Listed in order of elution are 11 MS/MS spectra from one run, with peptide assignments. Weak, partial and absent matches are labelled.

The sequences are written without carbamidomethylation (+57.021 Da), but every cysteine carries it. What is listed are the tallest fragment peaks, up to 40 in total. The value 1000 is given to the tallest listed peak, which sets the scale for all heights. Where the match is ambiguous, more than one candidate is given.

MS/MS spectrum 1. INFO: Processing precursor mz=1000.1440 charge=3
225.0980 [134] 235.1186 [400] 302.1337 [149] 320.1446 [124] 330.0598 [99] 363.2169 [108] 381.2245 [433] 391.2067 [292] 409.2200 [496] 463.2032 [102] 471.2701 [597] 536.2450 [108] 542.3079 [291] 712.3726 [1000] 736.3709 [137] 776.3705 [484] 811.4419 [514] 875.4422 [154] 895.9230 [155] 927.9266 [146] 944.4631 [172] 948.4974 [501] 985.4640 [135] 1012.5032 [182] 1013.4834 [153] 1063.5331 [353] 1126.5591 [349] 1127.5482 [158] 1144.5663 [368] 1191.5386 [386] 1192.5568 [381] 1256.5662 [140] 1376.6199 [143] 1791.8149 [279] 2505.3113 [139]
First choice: ALSHPHSVDSLPTSANQEDHVSM(ox)APAAGR
Match confidence: very likely
Ions assigned: 712.3726 [y8-CH4SO]; 471.2701 [y5]; 811.4419 [y9-CH4SO]; 409.2200 [b4]; 776.3705 [y8]; 381.2245 [a4]; 235.1186 [int. HP]; 1144.5663 [b11]; 1063.5331 [y11-CH4SO]; 1126.5591 [b11-H2O]; 391.2067 [b4-H2O]; 542.3079 [y6]; 1012.5032 [y10]; 944.4631 [b9]; 1127.5482 [y11]; 895.9230 [y18-CH4SO^2]; 875.4422 [y9]; 1013.4834 [b10-H2O]; 302.1337 [int. SVD]; 927.9266 [y18^2]; 1256.5662 [y12]; 985.4640 [b19-NH3^2]; 225.0980 [int. SH]; 536.2450 [int. PHSVD]

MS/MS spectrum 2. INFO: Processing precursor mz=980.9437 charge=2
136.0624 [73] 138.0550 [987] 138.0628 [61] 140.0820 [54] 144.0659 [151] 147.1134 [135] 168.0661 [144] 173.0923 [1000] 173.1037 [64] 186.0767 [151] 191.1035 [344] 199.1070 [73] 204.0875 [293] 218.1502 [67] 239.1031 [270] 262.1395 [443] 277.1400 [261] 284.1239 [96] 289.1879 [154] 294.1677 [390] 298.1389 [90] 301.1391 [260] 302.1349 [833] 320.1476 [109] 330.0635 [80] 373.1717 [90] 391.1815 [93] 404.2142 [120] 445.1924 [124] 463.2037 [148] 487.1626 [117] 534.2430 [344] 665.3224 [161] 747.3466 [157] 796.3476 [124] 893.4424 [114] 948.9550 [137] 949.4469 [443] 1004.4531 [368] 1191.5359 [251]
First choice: HRPETNM(ox)ADLDNFDAAK
Match confidence: very likely
Ions assigned: 294.1677 [b2]; 1004.4531 [b9-CH4SO]; 277.1400 [b2-NH3]; 665.3224 [y6]; 289.1879 [y3]; 147.1134 [y1]; 404.2142 [y4]; 893.4424 [y8]; 218.1502 [y2]

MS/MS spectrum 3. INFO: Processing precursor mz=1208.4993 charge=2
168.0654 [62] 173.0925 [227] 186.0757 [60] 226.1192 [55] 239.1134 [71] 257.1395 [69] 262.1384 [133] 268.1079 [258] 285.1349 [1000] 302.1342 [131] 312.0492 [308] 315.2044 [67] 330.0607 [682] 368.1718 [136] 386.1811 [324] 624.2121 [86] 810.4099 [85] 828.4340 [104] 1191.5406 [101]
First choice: FHTLSGGKPQM(ox)EGADDYTESDD
Match confidence: toss-up
Ions assigned: 285.1349 [b2]; 386.1811 [b3]; 368.1718 [b3-H2O]; 828.4340 [b8]; 810.4099 [b8-H2O]; 239.1134 [int. HT]; 257.1395 [a2]; 226.1192 [int. PQ]

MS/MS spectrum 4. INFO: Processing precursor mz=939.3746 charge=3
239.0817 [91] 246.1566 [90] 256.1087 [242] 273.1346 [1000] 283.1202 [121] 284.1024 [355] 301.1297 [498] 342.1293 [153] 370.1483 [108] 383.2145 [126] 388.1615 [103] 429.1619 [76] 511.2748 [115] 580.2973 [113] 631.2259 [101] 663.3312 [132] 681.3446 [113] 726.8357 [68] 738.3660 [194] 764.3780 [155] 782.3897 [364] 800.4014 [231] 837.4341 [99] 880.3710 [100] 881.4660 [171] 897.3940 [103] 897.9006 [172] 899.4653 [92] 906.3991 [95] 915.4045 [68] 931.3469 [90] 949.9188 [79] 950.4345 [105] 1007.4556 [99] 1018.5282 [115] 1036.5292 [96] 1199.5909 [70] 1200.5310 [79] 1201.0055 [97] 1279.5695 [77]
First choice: NWSETSDSPEDSSDYHVTTS(ph)QHAR
Match confidence: toss-up
Runners-up: NWSETSDS(ph)PEDSSDYHVTTSQHAR (long shot); NWSETSDSPEDSSDYHVTT(ph)SQHAR (long shot)
Ions assigned (best match): 273.1346 [a2]; 301.1297 [b2]; 782.3897 [y7-H3PO4]; 284.1024 [b2-NH3]; 881.4660 [y8-H3PO4]; 342.1293 [int. PED]; 383.2145 [y3]; 283.1202 [b2-H2O]; 511.2748 [y4]; 1018.5282 [y9-H3PO4]; 681.3446 [y6-H3PO4]; 580.2973 [y5-H3PO4]; 370.1483 [b3-H2O]; 388.1615 [b3]; 631.2259 [int. PEDSSD]; 880.3710 [y7]; 906.3991 [y16-H3PO4^2]; 246.1566 [y2]; 949.9188 [y17-H3PO4^2]; 1279.5695 [y10]; 429.1619 [int. DSPE]

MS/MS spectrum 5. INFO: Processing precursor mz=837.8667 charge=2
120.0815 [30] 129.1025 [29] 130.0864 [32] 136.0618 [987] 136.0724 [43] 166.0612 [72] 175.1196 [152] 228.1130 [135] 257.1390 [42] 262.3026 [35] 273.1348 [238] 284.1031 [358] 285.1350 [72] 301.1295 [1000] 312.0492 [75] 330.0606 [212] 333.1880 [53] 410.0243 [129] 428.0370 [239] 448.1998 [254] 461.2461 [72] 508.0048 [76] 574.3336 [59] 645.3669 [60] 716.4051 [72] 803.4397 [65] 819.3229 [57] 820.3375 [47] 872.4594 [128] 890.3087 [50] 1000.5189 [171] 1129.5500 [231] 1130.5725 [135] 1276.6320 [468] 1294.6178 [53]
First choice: YHFEQS(ph)SAAIQSAR
Match confidence: very likely
Runners-up: YHFEQSS(ph)AAIQSAR (long shot)
Ions assigned (best match): 301.1295 [b2]; 1276.6320 [y12-H3PO4]; 448.1998 [b3]; 273.1348 [a2]; 1129.5500 [y11-H3PO4]; 1000.5189 [y10-H3PO4]; 175.1196 [y1]; 872.4594 [y9-H3PO4]; 716.4051 [y7]; 461.2461 [y4]; 285.1350 [int. HF]; 803.4397 [y8]; 645.3669 [y6]; 574.3336 [y5]; 333.1880 [y3]; 257.1390 [int. HF-CO]; 120.0815 [F immonium]

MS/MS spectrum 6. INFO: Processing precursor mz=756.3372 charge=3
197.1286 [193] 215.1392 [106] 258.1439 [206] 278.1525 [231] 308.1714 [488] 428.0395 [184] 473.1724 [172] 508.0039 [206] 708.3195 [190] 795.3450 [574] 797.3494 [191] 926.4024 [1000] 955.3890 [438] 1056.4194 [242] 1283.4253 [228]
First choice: GIHPNYDEITATCSCGNVMK
Match confidence: very likely
Ions assigned: 926.4024 [b8]; 795.3450 [y7]; 308.1714 [b3]; 955.3890 [y8]; 1056.4194 [y9]; 278.1525 [y2]; 197.1286 [int. IT-H2O]; 797.3494 [b7]; 708.3195 [y6]; 215.1392 [int. IT]

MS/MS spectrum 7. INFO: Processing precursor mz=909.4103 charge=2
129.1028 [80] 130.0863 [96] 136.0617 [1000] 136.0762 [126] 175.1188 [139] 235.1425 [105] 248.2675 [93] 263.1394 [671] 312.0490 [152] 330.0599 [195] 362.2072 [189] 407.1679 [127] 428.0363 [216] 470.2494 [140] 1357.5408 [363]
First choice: YVVVPGWSDDDDSAHR
Match confidence: very likely
Ions assigned: 263.1394 [b2]; 1357.5408 [y12]; 362.2072 [b3]; 470.2494 [y4]; 175.1188 [y1]; 136.0762 [Y immonium]; 235.1425 [a2]

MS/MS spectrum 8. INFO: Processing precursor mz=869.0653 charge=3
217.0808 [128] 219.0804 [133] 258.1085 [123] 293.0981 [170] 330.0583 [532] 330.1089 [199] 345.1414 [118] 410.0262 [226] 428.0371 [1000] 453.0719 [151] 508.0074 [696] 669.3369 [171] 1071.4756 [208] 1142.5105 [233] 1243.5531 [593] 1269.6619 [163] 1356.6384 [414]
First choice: MSEQITCSQALLTAGNACHEIDR
Match confidence: very likely
Ions assigned: 1243.5531 [y11]; 1356.6384 [y12]; 1142.5105 [y10]; 1071.4756 [y9]; 330.1089 [b3-H2O]; 669.3369 [y5]; 219.0804 [b2]; 345.1414 [int. SEQ]

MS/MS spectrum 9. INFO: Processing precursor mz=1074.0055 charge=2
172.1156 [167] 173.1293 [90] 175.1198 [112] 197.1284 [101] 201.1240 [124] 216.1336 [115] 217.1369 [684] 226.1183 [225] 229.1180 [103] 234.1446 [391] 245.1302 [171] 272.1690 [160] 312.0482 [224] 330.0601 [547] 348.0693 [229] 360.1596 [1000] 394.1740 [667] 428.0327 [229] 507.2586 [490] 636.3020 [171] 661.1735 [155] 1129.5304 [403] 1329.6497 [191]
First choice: MIDLSEESLHENIEICSK
Match confidence: very likely
Ions assigned: 360.1596 [b3]; 217.1369 [a2]; 394.1740 [y3]; 507.2586 [y4]; 1129.5304 [y9]; 234.1446 [y2]; 1329.6497 [y11]; 245.1302 [b2]; 636.3020 [y5]; 201.1240 [int. LS]; 216.1336 [y2-H2O]; 229.1180 [int. ID]; 173.1293 [int. LS-CO]

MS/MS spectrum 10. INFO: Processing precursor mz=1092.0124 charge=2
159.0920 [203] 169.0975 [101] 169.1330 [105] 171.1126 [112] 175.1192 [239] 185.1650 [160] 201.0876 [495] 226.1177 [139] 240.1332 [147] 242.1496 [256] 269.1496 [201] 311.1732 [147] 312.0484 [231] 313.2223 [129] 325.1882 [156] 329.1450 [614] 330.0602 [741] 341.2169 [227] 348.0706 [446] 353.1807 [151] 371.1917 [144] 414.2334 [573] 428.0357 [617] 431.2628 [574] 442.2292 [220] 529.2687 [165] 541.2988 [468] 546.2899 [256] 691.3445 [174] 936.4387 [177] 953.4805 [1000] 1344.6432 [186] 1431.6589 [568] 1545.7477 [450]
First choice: AEAGIVISAS(ph)HNPFYDNGIK
Match confidence: very likely
Ions assigned: 953.4805 [y8]; 329.1450 [b4]; 431.2628 [y4]; 414.2334 [y4-NH3]; 1431.6589 [y13-H3PO4]; 201.0876 [b2]; 541.2988 [b6]; 546.2899 [y5]; 242.1496 [int. AGI]; 341.2169 [int. AGIV]; 442.2292 [b5]; 1344.6432 [y12-H3PO4]; 936.4387 [y8-NH3]; 691.3445 [y6-H2O]; 529.2687 [y5-NH3]; 371.1917 [int. EAGI]; 171.1126 [int. GI]

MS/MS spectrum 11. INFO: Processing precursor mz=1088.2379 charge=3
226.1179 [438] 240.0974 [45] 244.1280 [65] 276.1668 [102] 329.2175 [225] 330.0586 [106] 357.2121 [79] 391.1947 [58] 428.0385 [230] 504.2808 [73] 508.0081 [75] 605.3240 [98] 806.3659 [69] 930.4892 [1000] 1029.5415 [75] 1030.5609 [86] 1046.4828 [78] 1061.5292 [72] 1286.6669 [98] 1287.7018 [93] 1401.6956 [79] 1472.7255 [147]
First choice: ATAIFPVGGATGEHLAALLADEQVPVETVETR
Match confidence: very likely
Ions assigned: 930.4892 [y8]; 226.1179 [b3-H2O]; 329.2175 [a4]; 1472.7255 [y13]; 276.1668 [y2]; 605.3240 [y5]; 1286.6669 [y11]; 1401.6956 [y12]; 357.2121 [b4]; 1029.5415 [y9]; 504.2808 [b5]; 244.1280 [b3]

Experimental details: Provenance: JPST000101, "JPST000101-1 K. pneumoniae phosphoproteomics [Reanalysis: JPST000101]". Organism: Klebsiella pneumoniae. Protein digestion was performed with trypsin. Instrument: TripleTOF 5600.